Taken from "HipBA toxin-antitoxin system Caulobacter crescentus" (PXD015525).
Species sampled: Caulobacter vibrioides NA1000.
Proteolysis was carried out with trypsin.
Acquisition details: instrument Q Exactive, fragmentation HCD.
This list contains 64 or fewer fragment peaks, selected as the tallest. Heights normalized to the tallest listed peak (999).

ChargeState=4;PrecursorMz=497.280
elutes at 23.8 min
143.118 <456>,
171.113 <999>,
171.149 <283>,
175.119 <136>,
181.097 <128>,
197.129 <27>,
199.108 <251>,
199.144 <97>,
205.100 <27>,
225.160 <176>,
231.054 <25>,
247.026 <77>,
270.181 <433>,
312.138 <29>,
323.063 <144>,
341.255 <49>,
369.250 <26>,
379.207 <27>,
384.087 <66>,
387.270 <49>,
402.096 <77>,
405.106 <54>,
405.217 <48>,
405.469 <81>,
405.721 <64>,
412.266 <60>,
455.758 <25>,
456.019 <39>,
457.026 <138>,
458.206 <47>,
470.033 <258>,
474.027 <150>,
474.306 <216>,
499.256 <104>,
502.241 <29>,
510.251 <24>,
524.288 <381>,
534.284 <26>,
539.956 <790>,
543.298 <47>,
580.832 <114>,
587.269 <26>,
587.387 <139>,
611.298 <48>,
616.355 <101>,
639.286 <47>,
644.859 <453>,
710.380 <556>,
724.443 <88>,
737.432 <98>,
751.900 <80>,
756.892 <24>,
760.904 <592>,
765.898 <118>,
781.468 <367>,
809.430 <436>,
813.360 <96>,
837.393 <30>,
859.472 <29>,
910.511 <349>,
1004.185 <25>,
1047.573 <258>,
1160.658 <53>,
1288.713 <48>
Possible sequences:
#1 VAVVPTMGALHEGHLSLVR, 99%
Formula: C88H148N26O24S | Explained intensity: 78% | Bond coverage: 16 of 18 | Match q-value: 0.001 | From protein: Pantothenate synthetase (panC, Q9A6C8) | Residues: 27-45 | Organism: Caulobacter vibrioides | Measured neutral mass: 1985.091 Da | Order taken from the database: V1-A2, L17-V18
Marked peaks: 143.118 a2, 171.113 b2, 171.149 internal VV-CO, 175.119 y1, 181.097 internal PT-H2O, 197.129 internal VP, 199.108 internal PT, 199.144 internal VV, 270.181 b3, 341.255 a4, 369.250 b4, 379.207 internal GALH, 387.270 y3, 455.758 y8++, 458.206 internal PTMGA, 474.306 y4, 524.288 y9++, 539.956 y15+++, 580.832 y10++, 587.387 y5, 616.355 y11++, 644.859 y12++, 710.380 y13++, 724.443 y6, 751.900 y14-H2O++, 760.904 y14++, 781.468 y7, 809.430 y15++, 910.511 y8, 1047.573 y9, 1160.658 y10, 1288.713 y12